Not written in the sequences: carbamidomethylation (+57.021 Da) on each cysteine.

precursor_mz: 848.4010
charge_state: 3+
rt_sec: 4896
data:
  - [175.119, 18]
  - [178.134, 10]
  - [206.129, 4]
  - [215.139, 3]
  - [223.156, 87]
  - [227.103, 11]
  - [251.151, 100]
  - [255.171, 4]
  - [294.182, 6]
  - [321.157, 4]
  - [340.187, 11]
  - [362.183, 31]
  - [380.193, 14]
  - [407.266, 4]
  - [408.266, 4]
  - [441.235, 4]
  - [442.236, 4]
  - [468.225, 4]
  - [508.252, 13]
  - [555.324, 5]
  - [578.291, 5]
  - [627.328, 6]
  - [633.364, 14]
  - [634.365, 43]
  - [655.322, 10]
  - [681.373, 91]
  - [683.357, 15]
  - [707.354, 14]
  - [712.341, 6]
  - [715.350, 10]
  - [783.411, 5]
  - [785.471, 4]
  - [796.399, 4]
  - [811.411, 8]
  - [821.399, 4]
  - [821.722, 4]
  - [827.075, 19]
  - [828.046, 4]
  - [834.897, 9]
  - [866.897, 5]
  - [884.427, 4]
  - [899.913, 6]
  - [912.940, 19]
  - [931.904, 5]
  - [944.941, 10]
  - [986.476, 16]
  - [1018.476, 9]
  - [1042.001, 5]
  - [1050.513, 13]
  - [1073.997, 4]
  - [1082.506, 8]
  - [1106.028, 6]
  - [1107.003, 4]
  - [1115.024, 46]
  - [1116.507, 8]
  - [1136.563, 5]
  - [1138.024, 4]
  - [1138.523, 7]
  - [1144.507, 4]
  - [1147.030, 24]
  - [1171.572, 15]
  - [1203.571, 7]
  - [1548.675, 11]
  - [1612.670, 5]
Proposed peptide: HLEQFGVM(ox)GDSATAMRDPVFYR (0.75) / HLEQFGVMGDSATAM(ox)RDPVFYR (0.20)
The site of the modification is ambiguous.
Fragment assignments, assuming the first:
251.151: b(2)
681.373: y(5)
223.156: a(2)
1115.024: y(20)-CH4SO²⁺
362.183: b(3)-H2O
1147.030: y(20)²⁺
912.940: y(17)-CH4SO²⁺
175.119: y(1)
986.476: y(18)-CH4SO²⁺
1171.572: y(21)-CH4SO²⁺
707.354: y(12)²⁺
380.193: b(3)
508.252: b(4)
944.941: y(17)²⁺
655.322: b(5)
1018.476: y(18)²⁺
834.897: y(15)-CH4SO²⁺
1082.506: y(19)²⁺
811.411: b(7)
1203.571: y(21)²⁺
1138.523: y(20)-NH3²⁺
627.328: a(5)
712.341: b(6)
783.411: a(7)
931.904: b(17)²⁺
866.897: y(15)²⁺
1136.563: y(9)-H2O
796.399: y(6)
321.157: y(2)-NH3
1138.024: y(20)-H2O²⁺
1073.997: y(19)-NH3²⁺
468.225: y(3)-NH3

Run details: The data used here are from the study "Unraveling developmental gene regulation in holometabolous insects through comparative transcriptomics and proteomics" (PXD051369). This sample is of Bombyx mori origin. Sample conditions: material: whole animal; time: egg, freshly laid (white); stage: egg. Enzymatic digestion was performed using trypsin. Data were collected with HCD fragmentation on Orbitrap Exploris 480.